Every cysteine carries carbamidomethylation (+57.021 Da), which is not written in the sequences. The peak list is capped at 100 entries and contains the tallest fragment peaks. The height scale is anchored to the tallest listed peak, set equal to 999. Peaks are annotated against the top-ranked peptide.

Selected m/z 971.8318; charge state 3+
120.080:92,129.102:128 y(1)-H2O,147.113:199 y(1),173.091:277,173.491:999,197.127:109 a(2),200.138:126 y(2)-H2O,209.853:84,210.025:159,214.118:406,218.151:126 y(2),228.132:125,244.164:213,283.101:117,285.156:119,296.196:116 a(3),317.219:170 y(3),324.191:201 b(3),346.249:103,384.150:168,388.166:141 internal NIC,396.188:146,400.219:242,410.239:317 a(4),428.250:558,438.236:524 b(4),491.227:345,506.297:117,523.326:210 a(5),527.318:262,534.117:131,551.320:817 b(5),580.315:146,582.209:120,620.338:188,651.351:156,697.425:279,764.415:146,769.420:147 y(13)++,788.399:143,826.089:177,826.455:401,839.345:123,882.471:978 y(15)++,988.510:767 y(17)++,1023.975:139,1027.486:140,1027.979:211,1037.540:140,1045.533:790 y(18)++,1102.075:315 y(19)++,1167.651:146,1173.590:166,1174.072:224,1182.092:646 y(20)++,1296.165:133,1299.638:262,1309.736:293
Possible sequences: {"[Gln->pyro-Glu]-QLVNICINPDPEKRPDIAYVYDVAK": 0.90}
PTMs: cyclisation to pyroglutamate on the N-terminus; Formula: C131H205N33O40S; Precursor mass error: -0.2 ppm; Cleavages seen: 11 of 24; From protein: Serine/threonine-protein kinase Nek7 (Nek7, Q9ES74); Protein's organism: Mus musculus; Order taken from the database: Q1-V3, P9-D10, P11-E12, K13-D22

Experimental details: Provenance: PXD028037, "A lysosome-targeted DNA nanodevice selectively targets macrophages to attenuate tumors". The origin of the sample is Mus musculus. Proteolytic enzyme: trypsin. Acquisition: HCD on Orbitrap Fusion Lumos.